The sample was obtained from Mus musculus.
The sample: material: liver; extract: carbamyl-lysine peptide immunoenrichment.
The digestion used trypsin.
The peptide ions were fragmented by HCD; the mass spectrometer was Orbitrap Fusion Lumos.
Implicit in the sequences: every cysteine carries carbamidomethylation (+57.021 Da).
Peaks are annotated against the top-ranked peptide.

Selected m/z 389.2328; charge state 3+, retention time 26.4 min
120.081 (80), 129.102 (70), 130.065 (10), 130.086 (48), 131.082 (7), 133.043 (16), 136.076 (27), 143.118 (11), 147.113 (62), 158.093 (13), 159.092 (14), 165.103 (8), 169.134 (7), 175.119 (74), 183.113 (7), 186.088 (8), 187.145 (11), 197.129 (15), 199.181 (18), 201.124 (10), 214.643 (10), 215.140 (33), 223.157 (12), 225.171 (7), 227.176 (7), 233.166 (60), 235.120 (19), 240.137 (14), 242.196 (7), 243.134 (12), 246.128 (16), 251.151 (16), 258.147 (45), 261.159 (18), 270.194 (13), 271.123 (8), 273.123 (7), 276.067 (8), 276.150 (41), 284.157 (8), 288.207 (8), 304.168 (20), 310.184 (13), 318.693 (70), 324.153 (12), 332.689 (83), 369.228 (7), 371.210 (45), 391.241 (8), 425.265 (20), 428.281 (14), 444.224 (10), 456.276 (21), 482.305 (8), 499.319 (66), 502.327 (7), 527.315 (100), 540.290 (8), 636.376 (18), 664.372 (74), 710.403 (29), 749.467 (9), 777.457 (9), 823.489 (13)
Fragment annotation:
y1 +K: 147.113
y4 +LIE: 502.327
b2 +RL: 270.194
b3 +W: 456.276
b4 +A: 527.315
b5 +H: 664.372
b5^2: 332.689
b6 +L: 777.457
y1-H2O: 129.102
y1-NH3: 130.086
y2-H2O: 258.147
a3: 428.281
a4: 499.319
a5: 636.376
internal LWA: 371.210
Imm-W: 159.092
Match: RLWAHLIEK, firm, 99%
Mods: none | Formula: C55H88N16O12 | Monoisotopic mass: 1164.6768 Da | Precursor error: -0.2 ppm | Backbone bonds with an ion: 6 of 8 | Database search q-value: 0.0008 | Taxon: Mus musculus | Measured neutral mass: 1164.677 Da | Residues whose order the peaks leave open: R1-L2, I7-E8